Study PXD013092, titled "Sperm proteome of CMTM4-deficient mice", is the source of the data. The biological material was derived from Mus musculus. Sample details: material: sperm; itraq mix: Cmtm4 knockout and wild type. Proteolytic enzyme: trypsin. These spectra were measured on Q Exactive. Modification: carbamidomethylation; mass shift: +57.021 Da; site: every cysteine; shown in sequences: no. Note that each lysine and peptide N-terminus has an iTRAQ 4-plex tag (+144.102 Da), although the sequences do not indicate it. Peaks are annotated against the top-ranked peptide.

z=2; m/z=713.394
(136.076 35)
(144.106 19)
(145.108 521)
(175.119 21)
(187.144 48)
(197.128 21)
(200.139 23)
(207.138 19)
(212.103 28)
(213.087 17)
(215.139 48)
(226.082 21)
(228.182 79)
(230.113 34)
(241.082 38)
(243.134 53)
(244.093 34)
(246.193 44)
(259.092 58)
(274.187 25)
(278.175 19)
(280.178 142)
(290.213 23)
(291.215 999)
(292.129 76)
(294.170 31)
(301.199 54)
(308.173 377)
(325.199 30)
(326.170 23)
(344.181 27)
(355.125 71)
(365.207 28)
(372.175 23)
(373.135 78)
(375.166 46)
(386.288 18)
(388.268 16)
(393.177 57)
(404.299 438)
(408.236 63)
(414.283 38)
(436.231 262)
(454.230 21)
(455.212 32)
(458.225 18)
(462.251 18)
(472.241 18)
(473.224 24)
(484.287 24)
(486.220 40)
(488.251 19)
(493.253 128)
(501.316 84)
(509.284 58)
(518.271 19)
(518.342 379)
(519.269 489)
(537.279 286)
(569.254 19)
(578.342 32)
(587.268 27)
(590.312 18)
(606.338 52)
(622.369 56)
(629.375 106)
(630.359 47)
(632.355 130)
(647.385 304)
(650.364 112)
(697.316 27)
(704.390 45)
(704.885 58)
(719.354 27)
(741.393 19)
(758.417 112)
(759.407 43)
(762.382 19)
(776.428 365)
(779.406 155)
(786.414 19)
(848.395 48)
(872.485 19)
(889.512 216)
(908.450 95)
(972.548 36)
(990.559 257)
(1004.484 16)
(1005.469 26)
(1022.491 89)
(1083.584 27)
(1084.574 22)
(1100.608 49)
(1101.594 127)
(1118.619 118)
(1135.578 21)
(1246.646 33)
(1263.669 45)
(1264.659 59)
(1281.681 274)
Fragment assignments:
y1 291.215
intact tag 145.108
b3-H2O 519.269
y2 404.299
y3 518.342
b1 308.173
y5 776.428
y4 647.385
b3 537.279
b2 436.231
y7 990.559
y6 889.512
b5 779.406
a1 280.178
b4-H2O 632.355
y8-NH3 1101.594
y8 1118.619
b4 650.364
y5-H2O 758.417
y4-H2O 629.375
b6 908.450
b7 1022.491
y3-NH3 501.316
EEN internal 373.135
EEN-H2O internal 355.125
a2 408.236
a3 509.284
precursor-NH3++ 704.885
EE internal 259.092
a4 622.369
IE internal 243.134
y8-H2O 1100.608
TI-CO internal 187.144
TI internal 215.139
y4-NH3 630.359
precursor-H2O++ 704.390
y5-NH3 759.407
IEEN internal 486.220
EE-H2O internal 241.082
y7-H2O 972.548
imm(Y) 136.076
QT internal 230.113
EN internal 244.093
QT-H2O internal 212.103
TIE internal 344.181
b7-NH3 1005.469
y1-NH3 274.187
TIEE internal 473.224
IEE internal 372.175
TIE-H2O internal 326.170
EN-H2O internal 226.082
TI-H2O internal 197.128
b8 1135.578
y6-NH3 872.485
b5-NH3 762.382
QTIE internal 472.241
y2-H2O 386.288
b7-H2O 1004.484
Suggested sequence: YQTIEENIK (very strong, 99%)
Modified residues: only the fixed ones; Monoisotopic mass: 1424.7755 Da; Intensity explained: 82%; Backbone bonds with an ion: 8 of 8; Source protein: Integral membrane protein 2B (Itm2b, O89051); Position in protein: 112-120; Species: Mus musculus; Neutral mass: 1424.773 Da; Order taken from the database: none